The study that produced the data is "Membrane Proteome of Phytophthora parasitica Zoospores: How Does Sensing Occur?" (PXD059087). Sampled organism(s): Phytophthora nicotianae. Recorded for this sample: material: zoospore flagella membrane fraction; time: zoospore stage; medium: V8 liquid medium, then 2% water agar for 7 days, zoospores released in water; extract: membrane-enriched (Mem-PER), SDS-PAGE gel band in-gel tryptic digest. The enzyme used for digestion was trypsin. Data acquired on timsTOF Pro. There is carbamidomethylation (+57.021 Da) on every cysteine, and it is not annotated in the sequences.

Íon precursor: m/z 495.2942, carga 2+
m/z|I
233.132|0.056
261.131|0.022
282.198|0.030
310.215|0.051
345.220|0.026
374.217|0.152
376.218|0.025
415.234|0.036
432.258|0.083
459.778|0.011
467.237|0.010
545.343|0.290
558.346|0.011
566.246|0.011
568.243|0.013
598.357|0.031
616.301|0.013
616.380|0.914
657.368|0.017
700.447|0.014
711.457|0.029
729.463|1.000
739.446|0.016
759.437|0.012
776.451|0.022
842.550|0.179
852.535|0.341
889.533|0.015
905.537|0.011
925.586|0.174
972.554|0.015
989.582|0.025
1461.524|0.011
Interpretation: M[Oxidation]LIALSGIR
P(correct): 0.99
PTMs: oxidation on M1
Elemental formula: C43H80N12O12S
Explained intensity: 77%
Cleavages seen: 5 of 8
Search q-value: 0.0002
Residues whose order the peaks leave open: S6-R9
Assignments: 432.258 y4, 545.343 y5 +L, 616.380 y6 +A, 729.463 y7 +I, 842.550 y8 +L, 261.131 b2 +M[Oxidation]L, 374.217 b3 +I, 415.234 y4-NH3, 711.457 y7-H2O, 310.215 b3-CH4SO, 233.132 a2, 989.582 p